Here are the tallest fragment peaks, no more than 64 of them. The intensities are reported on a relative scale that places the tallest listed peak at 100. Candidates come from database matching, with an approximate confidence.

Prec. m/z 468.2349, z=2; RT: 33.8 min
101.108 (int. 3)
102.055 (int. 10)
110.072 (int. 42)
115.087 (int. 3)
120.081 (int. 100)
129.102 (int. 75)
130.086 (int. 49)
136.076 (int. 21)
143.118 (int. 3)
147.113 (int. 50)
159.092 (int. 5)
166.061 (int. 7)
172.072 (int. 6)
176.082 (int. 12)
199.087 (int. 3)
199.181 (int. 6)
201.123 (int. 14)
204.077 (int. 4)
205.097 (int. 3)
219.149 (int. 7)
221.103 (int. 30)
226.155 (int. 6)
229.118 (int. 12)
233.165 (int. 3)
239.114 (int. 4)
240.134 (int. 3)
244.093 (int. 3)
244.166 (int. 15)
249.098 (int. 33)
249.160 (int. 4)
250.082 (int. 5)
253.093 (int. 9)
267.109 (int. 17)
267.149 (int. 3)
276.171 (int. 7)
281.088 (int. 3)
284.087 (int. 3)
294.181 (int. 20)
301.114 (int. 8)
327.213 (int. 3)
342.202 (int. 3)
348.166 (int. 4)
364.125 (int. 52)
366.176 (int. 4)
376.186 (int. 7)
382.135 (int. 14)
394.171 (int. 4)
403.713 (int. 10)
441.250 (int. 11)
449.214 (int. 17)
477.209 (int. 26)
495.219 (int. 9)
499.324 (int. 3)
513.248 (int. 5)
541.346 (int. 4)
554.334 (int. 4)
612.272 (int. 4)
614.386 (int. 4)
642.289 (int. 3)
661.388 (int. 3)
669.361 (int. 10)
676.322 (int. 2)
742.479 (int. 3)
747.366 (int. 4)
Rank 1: EHDLFFK
Match confidence: 0.99
Other possibilities: n/a
Chemical formula: C45H62N10O12; Theoretical neutral mass: 934.4549 Da; Mass error: +0.4 ppm; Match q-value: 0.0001; Organism: Mus musculus; Observed mass: 934.455 Da; Residues whose order the peaks leave open: none
Labelled peaks:
mz,ion
147.11,y1
294.18,y2
441.25,y3
554.33,y4
669.36,y5
403.71,y6 2+
267.11,b2
382.14,b3
495.22,b4
642.29,b5
129.10,y1-H2O
130.09,y1-NH3
276.17,y2-H2O
249.10,b2-H2O
364.13,b3-H2O
477.21,b4-H2O
102.06,a1
239.11,a2
201.12,int DL-CO
229.12,int DL
253.09,int HD
366.18,int HDL
376.19,int DLF
513.25,int HDLF
101.11,Imm-K
110.07,Imm-H
120.08,Imm-F
Likely also present: GIRLTIAEERDK (3+, m/z 467.60): b3 327.21, b5 541.35, y5 676.32, y6 747.37

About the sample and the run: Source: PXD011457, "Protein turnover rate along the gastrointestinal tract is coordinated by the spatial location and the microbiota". The biological source of the sample is Mus musculus. Sample details: fraction: SAX fraction pH 3. Digestion of the proteins employed trypsin. Fragmentation by HCD.